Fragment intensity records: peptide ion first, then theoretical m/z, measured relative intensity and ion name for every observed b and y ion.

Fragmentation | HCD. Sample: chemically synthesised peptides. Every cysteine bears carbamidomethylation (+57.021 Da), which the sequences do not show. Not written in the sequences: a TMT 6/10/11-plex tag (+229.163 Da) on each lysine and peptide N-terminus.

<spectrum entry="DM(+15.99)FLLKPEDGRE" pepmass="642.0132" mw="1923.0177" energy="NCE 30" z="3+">
<moz>148.060 345.197 361.183 476.210 492.233 530.285 586.827 611.867 639.301 643.369 702.305 716.904 724.915 752.385 782.428 790.421</moz>
<RelativeIntensity>2 13 100 6 2 5 4 29 2 2 8 3 3 1 27 3</RelativeIntensity>
<assignment>"y1" "b1" "y3" "y4" "b2" "y7^2" "y8^2" "b6^2" "b3" "y9^2" "y6" "y10^2" "b8^2" "b4" "b9^2" "y11^2"</assignment>
</spectrum>

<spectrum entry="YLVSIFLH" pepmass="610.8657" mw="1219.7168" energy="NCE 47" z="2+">
<moz>156.077 269.161 393.234 506.318 605.386 692.418 805.502</moz>
<RelativeIntensity>100 6 46 51 40 57 4</RelativeIntensity>
<assignment>"y1" "y2" "b1" "b2" "b3" "b4" "b5"</assignment>
</spectrum>

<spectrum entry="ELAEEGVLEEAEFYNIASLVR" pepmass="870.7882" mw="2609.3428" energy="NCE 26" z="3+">
<moz>175.119 274.187 387.271 472.297 474.303 543.334 545.341 658.425 672.377 772.468 801.419 827.428 858.441 935.531 957.509 1034.515 1070.593 1082.599 1199.636 1211.642 1282.679 1328.678 1399.715 1411.722 1528.758 1540.764 1675.826</moz>
<RelativeIntensity>30 11 11 2 55 4 39 12 9 38 8 3 36 53 100 20 34 43 25 35 22 12 7 12 10 11 4</RelativeIntensity>
<assignment>"y1" "y2" "y3" "b2" "y4" "b3" "y5" "y6" "b4" "y7" "b5" "y14^2" "b6" "y8" "b7" "y18^2" "b8" "y9" "b9" "y10" "y11" "b10" "b11" "y12" "b12" "y13" "b13"</assignment>
</spectrum>

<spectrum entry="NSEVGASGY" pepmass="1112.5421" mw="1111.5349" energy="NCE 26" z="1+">
<moz>344.213 431.245 454.193 553.262 560.288 659.356 716.378 769.336 787.415 874.447 931.468</moz>
<RelativeIntensity>20 16 1 4 79 100 47 2 100 75 36</RelativeIntensity>
<assignment>"b1" "b2" "y5" "y6" "b3" "b4" "b5" "y8" "b6" "b7" "b8"</assignment>
</spectrum>

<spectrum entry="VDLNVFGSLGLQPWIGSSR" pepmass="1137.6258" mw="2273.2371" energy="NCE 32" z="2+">
<moz>175.119 262.151 329.239 349.183 406.204 444.266 519.289 557.350 671.393 705.368 770.461 802.421 917.529 930.479 974.551 1043.563 1061.583 1100.585 1174.667 1213.669 1231.688 1300.701 1344.772 1357.722 1472.831 1504.791 1603.859 1717.902 1830.986 1869.047 1946.013</moz>
<RelativeIntensity>11 3 34 4 32 100 12 28 62 5 50 65 30 16 12 9 14 25 12 10 10 7 12 19 20 22 5 4 6 2 2</RelativeIntensity>
<assignment>"y1" "y2" "b1" "y3" "y4" "b2" "y5" "b3" "b4" "y6" "b5" "y7" "b6" "y8" "b7" "y9" "b8" "y10" "b9" "y11" "b10" "y12" "b11" "y13" "b12" "y14" "y15" "y16" "y17" "b15" "y18"</assignment>
</spectrum>

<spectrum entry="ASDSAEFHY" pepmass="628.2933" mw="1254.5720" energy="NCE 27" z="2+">
<moz>182.081 301.207 319.140 466.208 503.266 537.756 590.298 595.251 661.335 753.320 790.378 937.446 955.379</moz>
<RelativeIntensity>1 1 32 12 11 53 3 1 9 6 65 100 1</RelativeIntensity>
<assignment>"y1" "b1" "y2" "y3" "b3" "b8^2" "b4" "y4" "b5" "y6" "b6" "b7" "y8"</assignment>
</spectrum>

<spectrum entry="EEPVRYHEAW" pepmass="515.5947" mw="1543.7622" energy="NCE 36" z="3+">
<moz>205.097 276.134 359.213 420.742 488.255 502.274 570.804 585.308 635.325 670.843 684.377 1003.541</moz>
<RelativeIntensity>33 9 10 22 26 12 100 3 58 15 5 3</RelativeIntensity>
<assignment>"y1" "y2" "b1" "b5^2" "b2" "b6^2" "b7^2" "b3" "b8^2" "b9^2" "b4" "b6"</assignment>
</spectrum>

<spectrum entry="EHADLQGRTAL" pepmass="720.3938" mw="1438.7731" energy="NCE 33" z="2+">
<moz>132.102 203.139 304.187 359.213 398.214 460.288 462.243 490.754 496.272 517.309 541.291 567.309 568.804 619.328 645.368 654.847 682.336 758.452 795.420 873.479 923.478 944.516 980.500 1081.575</moz>
<RelativeIntensity>1 2 3 59 3 3 9 4 25 9 10 15 29 11 10 23 100 88 11 15 9 15 4 30</RelativeIntensity>
<assignment>"y1" "y2" "y3" "b1" "b5^2" "y4" "b6^2" "b7^2" "b2" "y5" "y10^2" "b3" "b8^2" "b9^2" "y6" "b10^2" "b4" "y7" "b5" "y8" "b6" "y9" "b7" "y10"</assignment>
</spectrum>

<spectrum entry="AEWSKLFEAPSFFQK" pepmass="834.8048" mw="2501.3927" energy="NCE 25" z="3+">
<moz>301.207 376.276 430.250 491.782 504.334 527.300 530.813 587.355 616.329 651.403 660.889 725.411 760.929 798.471 852.972 900.527 926.506 944.043 982.556 1000.040 1037.082 1053.593 1064.069 1101.604 1182.636 1442.788 1449.814 1520.851</moz>
<RelativeIntensity>3 10 6 18 7 5 7 14 2 9 23 59 100 6 9 2 10 3 53 8 10 24 7 5 11 2 2 5</RelativeIntensity>
<assignment>"b1" "y1" "b2" "y6^2" "y2" "y7^2" "b5^2" "b6^2" "b3" "y3" "b7^2" "b8^2" "b9^2" "y4" "b11^2" "y11^2" "b12^2" "y12^2" "y6" "b13^2" "y13^2" "y7" "b14^2" "y14^2" "y8" "y10" "b8" "b9"</assignment>
</spectrum>

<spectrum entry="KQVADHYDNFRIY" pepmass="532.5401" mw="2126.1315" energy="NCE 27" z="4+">
<moz>182.081 294.218 358.247 379.898 407.781 434.252 443.300 451.266 472.594 495.738 500.813 510.609 564.267 569.343 598.335 611.665 649.360 650.874 712.378 827.405 990.468</moz>
<RelativeIntensity>13 2 2 44 2 15 3 3 59 11 100 9 11 98 9 4 3 2 26 44 15</RelativeIntensity>
<assignment>"y1" "b1^2" "b2^2" "b6^3" "b3^2" "b7^3" "b4^2" "y3" "b8^3" "y7^2" "b5^2" "b9^3" "y8^2" "b6^2" "y4" "b11^3" "b12^3" "b7^2" "y5" "y6" "y7"</assignment>
</spectrum>